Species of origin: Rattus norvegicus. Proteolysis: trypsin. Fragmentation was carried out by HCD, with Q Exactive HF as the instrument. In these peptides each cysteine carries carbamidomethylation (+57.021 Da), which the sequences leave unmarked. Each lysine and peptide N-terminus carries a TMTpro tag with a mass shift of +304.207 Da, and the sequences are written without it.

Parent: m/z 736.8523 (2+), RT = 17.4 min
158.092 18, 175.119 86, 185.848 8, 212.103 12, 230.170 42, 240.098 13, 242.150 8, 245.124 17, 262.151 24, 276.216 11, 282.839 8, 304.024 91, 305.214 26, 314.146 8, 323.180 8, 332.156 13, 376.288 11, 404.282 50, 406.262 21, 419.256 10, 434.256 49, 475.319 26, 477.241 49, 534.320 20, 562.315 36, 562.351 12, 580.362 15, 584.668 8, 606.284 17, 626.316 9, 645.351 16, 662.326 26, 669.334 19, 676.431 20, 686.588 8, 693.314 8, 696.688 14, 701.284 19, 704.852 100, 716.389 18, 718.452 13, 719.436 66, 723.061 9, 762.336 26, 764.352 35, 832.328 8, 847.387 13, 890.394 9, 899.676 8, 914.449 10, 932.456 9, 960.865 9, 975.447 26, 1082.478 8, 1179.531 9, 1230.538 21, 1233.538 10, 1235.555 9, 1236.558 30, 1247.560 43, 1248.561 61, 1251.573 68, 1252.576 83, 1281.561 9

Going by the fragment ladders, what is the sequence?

Charge 2+ and m/z 736.8523 put the neutral mass of the precursor at 1471.690 Da.

y series, read from the C-terminus, beginning at water plus a proton (19.018):
y1 175.119: +156.101 = R
y2 262.151: +87.032 = S
y4 477.241: +215.090 = perhaps N + T, or Q + S (order unknown)
y5 606.284: +129.043 = E
y6 693.314: +87.030 = S
y7 764.352: +71.038 = A
Beyond the last y ion, up to the whole peptide (MH+): 708.35 = unidentified residues

b ladder, read from the N-terminal end, beginning with a proton (1.007):
b1 434.256: +433.249 = E with the terminal +304.21
b2 562.315: +128.059 = Q

Across the two ladders, b 562.315 to the complement of y 764.352: 147.04 = M(+15.99)

The steps fix EQM[+15.9949]ASE<gap 215.090>SR, where a mass stands for residues that they leave open.

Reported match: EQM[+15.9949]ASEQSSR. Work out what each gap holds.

215.090 = QS (calculated 215.091)
Calculated mass 1471.690 Da; observed 1471.690 Da.

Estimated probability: 99%
What each peak is: {"704.85": "precursor-CH4SO++", "175.12": "y_1", "477.24": "y_4", "434.26": "b_1", "562.32": "b_2", "764.35": "y_7", "975.45": "y_9-CH4SO", "305.21": "whole tag", "262.15": "y_2", "406.26": "a_1", "534.32": "a_2", "158.09": "y_1-NH3", "716.39": "b_4-CH4SO", "606.28": "y_5", "245.12": "y_2-NH3", "645.35": "b_3-CH4SO", "332.16": "y_3-NH3", "847.39": "y_8-CH4SO", "1281.56": "b_9-NH3", "693.31": "y_6"}